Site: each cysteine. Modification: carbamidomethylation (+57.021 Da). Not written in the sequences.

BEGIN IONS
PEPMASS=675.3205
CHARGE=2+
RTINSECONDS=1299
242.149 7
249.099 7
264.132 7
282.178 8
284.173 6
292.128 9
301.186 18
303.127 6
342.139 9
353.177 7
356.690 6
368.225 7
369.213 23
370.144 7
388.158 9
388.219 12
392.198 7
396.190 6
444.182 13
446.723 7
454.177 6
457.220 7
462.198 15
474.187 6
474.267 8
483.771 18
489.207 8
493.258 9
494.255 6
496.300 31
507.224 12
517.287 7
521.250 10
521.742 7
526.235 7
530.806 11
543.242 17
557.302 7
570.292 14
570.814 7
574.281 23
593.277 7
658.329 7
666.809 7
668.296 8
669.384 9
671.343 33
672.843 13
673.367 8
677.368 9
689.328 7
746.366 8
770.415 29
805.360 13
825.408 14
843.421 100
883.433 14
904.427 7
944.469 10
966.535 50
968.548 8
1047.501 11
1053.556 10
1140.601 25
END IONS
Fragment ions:
| m/z | ion |
|---|---|
| 264.132 | a3 |
| 292.128 | b3 |
| 301.186 | y3 |
| 303.127 | internal-SNT |
| 388.158 | b4-H2O |
| 388.219 | y4 |
| 489.207 | b5-H2O |
| 507.224 | b5 |
| 521.250 | y11-NH3^2+ |
| 543.242 | internal-PATADS |
| 574.281 | y6 |
| 593.277 | y13-NH3^2+ |
| 666.809 | p-NH3^2+ |
| 746.366 | y8 |
| 825.408 | y9-H2O |
| 843.421 | y9 |
| 944.469 | y10 |
Top hit: FGSNTPATADSPGK
Reliability: 0.99
Calculated mass: 1348.6259 Da | Mass error: +0.4 ppm | Bond coverage: 7 of 13 | Observed mass: 1348.626 Da | Order not shown by the fragments: F1-S3, A7-T8, A9-D10, P12-K14

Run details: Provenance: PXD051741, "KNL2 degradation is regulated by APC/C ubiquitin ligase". Source organism: Arabidopsis thaliana. Sample details: extract: IgG bead affinity purification, in-gel tryptic digest. Proteins were proteolysed with trypsin. The peptides were measured on maXis.